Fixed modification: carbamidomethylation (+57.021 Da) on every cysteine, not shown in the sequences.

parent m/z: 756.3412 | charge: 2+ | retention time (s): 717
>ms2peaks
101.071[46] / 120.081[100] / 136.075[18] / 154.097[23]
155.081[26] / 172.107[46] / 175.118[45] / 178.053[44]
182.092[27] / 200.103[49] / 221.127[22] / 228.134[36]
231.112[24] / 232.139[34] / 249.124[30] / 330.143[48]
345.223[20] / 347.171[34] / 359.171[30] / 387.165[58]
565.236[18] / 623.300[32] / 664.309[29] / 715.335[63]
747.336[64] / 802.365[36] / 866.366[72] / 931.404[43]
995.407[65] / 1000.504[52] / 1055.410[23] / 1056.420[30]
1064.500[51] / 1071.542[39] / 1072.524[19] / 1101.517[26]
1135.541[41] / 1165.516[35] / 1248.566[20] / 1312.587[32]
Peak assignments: y1 175.12, y4 565.24, y5 664.31, y7 866.37, y8 995.41, y10 1165.52, y11 1312.59, b2 200.10, b3 347.17, y7-CH4SO 802.37, y8-CH4SO 931.40, y10-CH4SO 1101.52, b2-H2O 182.09, b3-NH3 330.14, b4-NH3 387.17, b7-H2O 715.34, a1 101.07, a2 172.11, p-H2O(2+) 747.34, internal VQ 228.13, imm(F) 120.08
Peptide matches:
1. QAFGLESDVQM(+15.99)DR, probability 99%
Calculated mass: 1510.6722 Da | Explained intensity: 63% | Bond coverage: 7 of 12 | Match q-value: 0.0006 | From protein: Uncharacterized protein (DDB_G0289469, Q54HG8) | Residues: 154-166 | Organism: Dictyostelium discoideum | Residues the ladder does not order: Q1-A2, G4-L5, S7-D8, Q10-D12

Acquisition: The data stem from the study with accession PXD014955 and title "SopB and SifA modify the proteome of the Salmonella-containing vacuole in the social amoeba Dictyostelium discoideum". Species in the dataset: Dictyostelium discoideum and Salmonella enterica subsp. enterica serovar Typhimurium str. 14028S. Sample details: fraction: gel slice 4. Digest: trypsin. Instrument = Q Exactive; fragmentation = HCD.